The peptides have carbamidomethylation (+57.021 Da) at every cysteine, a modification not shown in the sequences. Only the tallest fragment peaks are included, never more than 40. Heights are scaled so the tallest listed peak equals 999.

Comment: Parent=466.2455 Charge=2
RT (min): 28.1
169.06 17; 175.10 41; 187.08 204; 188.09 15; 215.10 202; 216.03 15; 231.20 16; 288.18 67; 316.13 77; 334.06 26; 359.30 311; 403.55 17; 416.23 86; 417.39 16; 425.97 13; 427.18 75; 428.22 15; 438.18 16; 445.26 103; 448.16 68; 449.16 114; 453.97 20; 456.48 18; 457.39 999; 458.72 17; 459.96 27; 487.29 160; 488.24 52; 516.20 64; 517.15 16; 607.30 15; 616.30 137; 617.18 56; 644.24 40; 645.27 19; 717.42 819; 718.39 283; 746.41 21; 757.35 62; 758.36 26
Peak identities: y1 = 175.10 | a2 = 187.08 | b2 = 215.10 | b3 = 316.13 | y6^2 = 359.30 | y3 = 416.23 | y3 13C = 417.39 | b4-18 = 427.18 | b4-18 13C = 428.22 | b4 = 445.26 | parent-18^2 = 457.39 | y4 = 487.29 | b5 = 516.20 | b5 13C = 517.15 | y5 = 616.30 | y5 13C = 617.18 | b6 = 644.24 | b6 13C = 645.27 | y6 = 717.42 | y6 13C = 718.39 | b7 = 757.35 | b7 13C = 758.36
Possible sequences:
1. DVTEAQIR [99%]
Calculated monoisotopic mass: 930.4771 Da; Bond coverage: 6 of 7; Cleavage: one end was not made by the enzyme; Order taken from the database: D1-V2

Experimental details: Sample species: Escherichia coli. The study asks how formylation or acetylation of initiator methionines affects their oxidation and their enzymatic reduction by methionine sulfoxide reductases. These two runs appear to be in vitro assays of a formylated MobB N-terminal substrate reduced by MsrA or by MsrB. Sample details: method: C18 nanoLC, Orbitrap Fusion Lumos, positive mode, DDA CID. Enzyme used for proteolysis: trypsin. MS/MS fragmentation: CID. Fragment m/z values are accurate only to about 0.5.